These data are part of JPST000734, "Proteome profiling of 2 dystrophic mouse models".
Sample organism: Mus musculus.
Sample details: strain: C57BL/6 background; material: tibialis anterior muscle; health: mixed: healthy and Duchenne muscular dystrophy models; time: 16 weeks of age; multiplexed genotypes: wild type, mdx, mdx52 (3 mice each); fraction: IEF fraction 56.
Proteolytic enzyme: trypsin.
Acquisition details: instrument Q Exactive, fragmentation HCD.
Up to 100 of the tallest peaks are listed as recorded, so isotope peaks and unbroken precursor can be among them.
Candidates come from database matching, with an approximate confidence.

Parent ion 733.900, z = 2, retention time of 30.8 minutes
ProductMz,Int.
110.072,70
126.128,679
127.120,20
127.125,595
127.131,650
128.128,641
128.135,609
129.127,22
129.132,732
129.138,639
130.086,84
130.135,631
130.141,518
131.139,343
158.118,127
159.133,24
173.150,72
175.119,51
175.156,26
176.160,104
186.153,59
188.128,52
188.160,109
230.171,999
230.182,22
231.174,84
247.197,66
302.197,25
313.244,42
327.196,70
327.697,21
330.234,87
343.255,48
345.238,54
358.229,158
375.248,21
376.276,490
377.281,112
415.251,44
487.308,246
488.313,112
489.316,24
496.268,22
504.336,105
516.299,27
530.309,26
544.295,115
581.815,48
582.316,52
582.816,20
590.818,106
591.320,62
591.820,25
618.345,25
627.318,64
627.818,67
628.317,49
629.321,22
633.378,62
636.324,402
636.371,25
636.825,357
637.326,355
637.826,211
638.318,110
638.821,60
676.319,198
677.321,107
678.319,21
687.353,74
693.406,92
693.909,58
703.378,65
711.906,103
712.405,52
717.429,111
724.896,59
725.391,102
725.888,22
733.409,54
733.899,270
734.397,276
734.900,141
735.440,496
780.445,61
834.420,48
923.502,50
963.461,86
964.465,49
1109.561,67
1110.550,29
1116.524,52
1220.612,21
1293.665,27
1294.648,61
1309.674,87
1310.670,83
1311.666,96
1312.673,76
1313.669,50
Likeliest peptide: (+229.16)-QGEE(+14.02)FEQK(+229.16) (prob. 90%)
Modifications: a TMT 6/10/11-plex tag on the N-terminus, methylation on E4 and a TMT 6/10/11-plex tag on K8
Backbone bonds with an ion: 7 of 7
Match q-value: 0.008
Neutral mass: 1465.785 Da
Assignments:
| m/z | ion |
|---|---|
| 376.28 | y1 |
| 504.34 | y2 |
| 633.38 | y3 |
| 780.45 | y4 |
| 923.50 | y5 |
| 1109.56 | y7 |
| 358.23 | b1 |
| 415.25 | b2 |
| 544.30 | b3 |
| 687.35 | b4 |
| 834.42 | b5 |
| 963.46 | b6 |
| 487.31 | y2-NH3 |
| 330.23 | a1 |
| 516.30 | a3 |
| 724.90 | precursor-H2O++ |
| 725.39 | precursor-NH3++ |
| 733.90 | precursor++ |
| 230.17 | whole tag |
| 126.13 | reporter ion |
| 127.12 | reporter ion |
| 127.13 | reporter ion |
| 127.13 | reporter ion |
| 128.13 | reporter ion |
| 128.14 | reporter ion |
| 129.13 | reporter ion |
| 129.13 | reporter ion |
| 129.14 | reporter ion |
| 130.14 | reporter ion |
| 130.14 | reporter ion |
| 131.14 | reporter ion |
| 231.17 | whole tag iso1 |
| 377.28 | y1 iso1 |
| 488.31 | y2-NH3 iso1 |
| 489.32 | y2-NH3 iso2 |
| 725.89 | precursor-NH3++ iso1 |
| 734.40 | precursor++ iso1 |
| 734.90 | precursor++ iso2 |
| 964.47 | b6 iso1 |